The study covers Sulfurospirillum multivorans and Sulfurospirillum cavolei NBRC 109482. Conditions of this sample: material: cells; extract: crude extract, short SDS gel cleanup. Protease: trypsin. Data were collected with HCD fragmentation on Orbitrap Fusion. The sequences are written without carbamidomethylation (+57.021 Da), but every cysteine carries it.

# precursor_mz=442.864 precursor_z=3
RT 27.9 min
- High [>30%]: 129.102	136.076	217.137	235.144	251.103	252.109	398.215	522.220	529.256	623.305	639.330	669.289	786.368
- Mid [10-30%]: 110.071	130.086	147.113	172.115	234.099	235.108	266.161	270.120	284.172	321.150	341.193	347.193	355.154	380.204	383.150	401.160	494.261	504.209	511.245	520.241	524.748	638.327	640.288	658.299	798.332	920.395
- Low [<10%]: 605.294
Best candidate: DYKDFEMGGHK
Est. probability: 0.99
Molecular formula: C58H83N15O19S
Calculated monoisotopic mass: 1325.5710 Da
Share of listed intensity explained: 68%
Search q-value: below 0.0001
Source protein: inorganic diphosphatase (ppa1, A0AA86ALF2)
Measured neutral mass: 1325.570 Da
Order not shown by the fragments: D1-Y2
Annotated peaks:
mz,ion
110.071,imm H
129.102,y1-18
130.086,y1-17
136.076,imm Y
147.113,y1
251.103,a2
252.109,internal GGH
266.161,y2-18
284.172,y2
341.193,y3
380.204,y4-18
383.150,internal MGGH
398.215,y4
504.209,b4-18
520.241,internal KDFE
522.220,b4
524.748,y9(2+)
529.256,y5
640.288,y6-18
658.299,y6
669.289,b5
798.332,b6
920.395,y8